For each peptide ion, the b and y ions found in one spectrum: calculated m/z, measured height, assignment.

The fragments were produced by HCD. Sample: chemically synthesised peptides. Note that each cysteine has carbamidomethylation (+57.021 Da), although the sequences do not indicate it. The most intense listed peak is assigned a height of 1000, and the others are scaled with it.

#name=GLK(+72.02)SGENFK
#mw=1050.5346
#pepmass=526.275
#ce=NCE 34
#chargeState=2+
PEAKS
681.320: 1000 y6
881.436: 500 y7
594.288: 303 y5
441.222: 195 y7^2
371.229: 188 b3
408.224: 130 y3
171.113: 130 b2
294.181: 115 y2
147.113: 113 y1
537.267: 41 y4
758.368: 38 b7
497.764: 18 y8^2
458.261: 13 b4
258.145: 9 b5^2

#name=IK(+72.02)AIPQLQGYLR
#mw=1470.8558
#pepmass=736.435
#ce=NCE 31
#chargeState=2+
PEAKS
974.542: 1000 y8
385.245: 733 b3
314.207: 398 b2
1158.663: 252 y10
175.119: 106 y1
1087.626: 74 y9
498.329: 69 b4
487.775: 59 y8^2
636.346: 44 y5
508.288: 40 y4
749.430: 29 y6
288.203: 17 y2
544.317: 16 y9^2
877.489: 14 y7
1358.779: 14 y11
451.266: 7 y3
723.440: 7 b6
375.219: 5 y6^2
649.379: 3 b11^2
679.893: 2 y11^2

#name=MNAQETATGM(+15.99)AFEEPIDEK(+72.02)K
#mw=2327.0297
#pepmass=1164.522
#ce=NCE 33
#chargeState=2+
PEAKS
801.435: 1000 y6
347.229: 514 y2
246.091: 316 b2
317.128: 312 b3
591.298: 267 y4
476.271: 160 y3
1277.626: 136 y10
445.186: 130 b4
1206.589: 126 y9
1059.520: 121 y8
930.478: 95 y7
147.113: 56 y1

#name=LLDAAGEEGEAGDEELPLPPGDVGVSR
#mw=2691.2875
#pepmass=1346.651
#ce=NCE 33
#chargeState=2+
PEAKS
883.463: 1000 y9
1093.600: 494 y11
517.309: 237 y5
786.410: 99 y8
1464.769: 52 y14
1893.919: 51 y19
418.241: 49 y4
1206.684: 48 y12
342.202: 45 b3
1707.855: 44 y17
262.151: 32 y2
1335.727: 31 y13
175.119: 30 y1
670.341: 30 b7

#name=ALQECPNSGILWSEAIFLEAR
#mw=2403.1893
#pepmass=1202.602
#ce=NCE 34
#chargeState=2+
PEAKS
175.119: 1000 y1
1035.547: 971 y9
635.351: 798 y5
1221.626: 765 y10
246.156: 731 y2
1334.710: 709 y11
1802.944: 485 y16
442.230: 443 b4
488.283: 423 y4
313.187: 397 b3
819.472: 396 y7
185.128: 379 b2
1504.816: 340 y13

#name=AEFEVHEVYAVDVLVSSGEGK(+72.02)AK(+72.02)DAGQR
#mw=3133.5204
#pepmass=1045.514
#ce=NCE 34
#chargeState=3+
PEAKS
175.119: 1000 y1
817.416: 906 y7
1352.653: 815 b24^2
1389.632: 811 b12
941.436: 799 b8
1434.682: 773 y13
1416.682: 691 b26^2
431.236: 685 y4
1074.554: 652 y9
1175.537: 472 b10
746.379: 440 y6
842.368: 435 b7
1104.500: 419 b9
1203.596: 400 y10
1347.650: 368 y12
546.263: 359 y5
1260.618: 359 y11
360.199: 344 y3
588.272: 336 b10^2
201.087: 265 b2
1533.750: 236 y14
1017.532: 213 y8
1488.701: 204 b13
695.320: 181 b12^2

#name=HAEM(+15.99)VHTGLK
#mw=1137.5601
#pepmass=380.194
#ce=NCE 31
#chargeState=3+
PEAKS
147.113: 1000 y1
440.193: 803 b8^2
418.266: 584 y4
209.103: 446 b2
496.735: 391 b9^2
555.325: 296 y5
584.250: 237 b5
278.166: 178 y5^2
465.739: 161 y8^2
361.158: 146 b6^2
317.218: 124 y3
485.181: 102 b4
338.146: 98 b3
243.094: 95 b4^2
501.258: 91 y9^2
654.393: 84 y6
411.682: 60 b7^2
260.197: 52 y2
721.309: 37 b6
105.055: 18 b2^2
801.429: 16 y7
327.700: 15 y6^2
209.637: 13 y4^2
879.378: 11 b8
159.113: 4 y3^2

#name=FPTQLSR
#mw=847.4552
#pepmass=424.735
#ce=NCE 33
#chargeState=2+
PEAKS
604.341: 1000 y5
503.294: 447 y4
351.201: 422 y6^2
701.394: 379 y6
375.235: 194 y3
175.119: 160 y1
262.151: 89 y2
245.128: 68 b2
587.319: 27 b5
302.674: 19 y5^2
346.176: 9 b3

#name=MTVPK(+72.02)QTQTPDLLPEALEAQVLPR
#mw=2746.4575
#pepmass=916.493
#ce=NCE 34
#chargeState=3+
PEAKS
1222.679: 1000 y11
175.119: 400 y1
272.172: 253 y2
812.462: 236 y7
385.256: 232 y3
683.420: 216 y6
996.584: 180 y9
925.547: 150 y8
332.164: 123 b3
1125.626: 109 y10
611.843: 104 y11^2
1087.545: 76 b9
757.391: 74 b6
612.383: 46 y5
1132.578: 38 b20^2
1299.625: 38 b11
484.324: 38 y4
1525.793: 32 b13
629.333: 30 b5
233.095: 28 b2
1335.763: 23 y12

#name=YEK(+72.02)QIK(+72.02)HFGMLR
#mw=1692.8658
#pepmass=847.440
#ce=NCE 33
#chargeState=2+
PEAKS
960.508: 1000 y7
760.384: 838 b11^2
760.392: 838 y6
1073.592: 625 y8
1201.651: 512 y9
493.229: 485 b3
623.333: 477 y5
476.265: 397 y4
175.119: 333 y1
701.387: 285 y10^2
1401.767: 226 y10
621.288: 165 b4
293.113: 136 b2
288.203: 90 y2
765.909: 81 y11^2
734.372: 73 b5
1071.547: 61 b7
419.243: 43 y3
1218.615: 35 b8
934.488: 33 b6
480.758: 31 y7^2
601.329: 30 y9^2
1406.677: 26 b10
537.300: 23 y8^2

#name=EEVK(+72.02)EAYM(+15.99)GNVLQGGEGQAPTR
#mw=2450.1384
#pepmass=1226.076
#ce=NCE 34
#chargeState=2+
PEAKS
872.422: 1000 y9
373.219: 734 y3
1113.565: 607 y11
1000.481: 571 y10
175.119: 529 y1
629.337: 439 y6
1383.698: 430 y14
259.092: 301 b2
444.257: 274 y4
1212.633: 181 y12
815.401: 176 y8
758.357: 131 b6

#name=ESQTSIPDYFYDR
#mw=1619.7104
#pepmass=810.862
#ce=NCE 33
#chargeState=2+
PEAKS
975.421: 1000 y7
763.341: 299 y5
175.119: 193 y1
1175.537: 188 y9
1276.584: 136 y10
1088.505: 128 y8
878.368: 40 y6
600.278: 39 y4
453.209: 34 y3
217.082: 23 b2
743.357: 23 b7
345.140: 23 b3
446.188: 20 b4
488.214: 17 y7^2
290.146: 13 y2
1404.643: 12 y11
533.220: 10 b5

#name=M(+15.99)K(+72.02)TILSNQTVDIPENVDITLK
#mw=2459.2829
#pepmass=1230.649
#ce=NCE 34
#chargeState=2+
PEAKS
1028.562: 1000 y9
348.159: 933 b2
449.206: 434 b3
474.329: 249 y4
589.356: 231 y5
562.291: 198 b4
361.245: 158 y3
1141.646: 152 y10
802.467: 151 y7
675.375: 143 b5
1256.673: 131 y11
147.113: 129 y1
1355.742: 120 y12
1456.789: 103 y13
260.197: 91 y2